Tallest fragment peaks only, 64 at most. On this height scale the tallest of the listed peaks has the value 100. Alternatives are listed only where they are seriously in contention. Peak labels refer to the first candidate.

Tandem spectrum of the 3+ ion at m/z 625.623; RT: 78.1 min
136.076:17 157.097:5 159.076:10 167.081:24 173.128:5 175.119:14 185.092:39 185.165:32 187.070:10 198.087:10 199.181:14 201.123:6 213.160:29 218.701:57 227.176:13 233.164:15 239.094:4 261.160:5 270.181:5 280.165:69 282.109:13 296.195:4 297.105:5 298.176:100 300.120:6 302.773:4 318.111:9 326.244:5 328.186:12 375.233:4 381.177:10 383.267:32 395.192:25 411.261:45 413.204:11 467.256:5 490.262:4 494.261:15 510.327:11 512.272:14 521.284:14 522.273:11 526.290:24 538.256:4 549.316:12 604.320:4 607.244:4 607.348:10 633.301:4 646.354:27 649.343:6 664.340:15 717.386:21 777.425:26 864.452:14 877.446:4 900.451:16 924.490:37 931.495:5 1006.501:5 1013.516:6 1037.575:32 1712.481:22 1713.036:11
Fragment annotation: 136.076 immonium Y; 175.119 y1; 521.284 y4; 187.070 b2; 159.076 a2; 649.343 y5; 1006.501 y8; 877.446 y7; 633.301 y10-NH3++
Leading candidate: ADYDQLYEDLQQAFR 0.90
Mods: none
Formula: C83H119N21O29
Monoisotopic mass: 1873.8483 Da
Matched intensity: 8%
Species: Drosophila melanogaster
Observed mass: 1873.847 Da
Residues whose order the peaks leave open: A1-D2, Y3-Y7, D9-L10, Q12-F14
Further peaks fit a co-eluting peptide: LPGISETAMIFAGVDVTR [z=3] - 375.233 y3; 490.262 y4; 646.354 y6; 717.386 y7; 864.452 y8; 900.451 b9

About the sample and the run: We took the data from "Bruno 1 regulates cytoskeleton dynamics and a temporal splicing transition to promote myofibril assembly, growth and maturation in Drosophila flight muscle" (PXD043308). The sample originates from Drosophila melanogaster. Sample conditions: material: flight muscle. Enzyme used for proteolysis: trypsin. The fragmentation method was HCD, and the measurements were made on Q Exactive HF.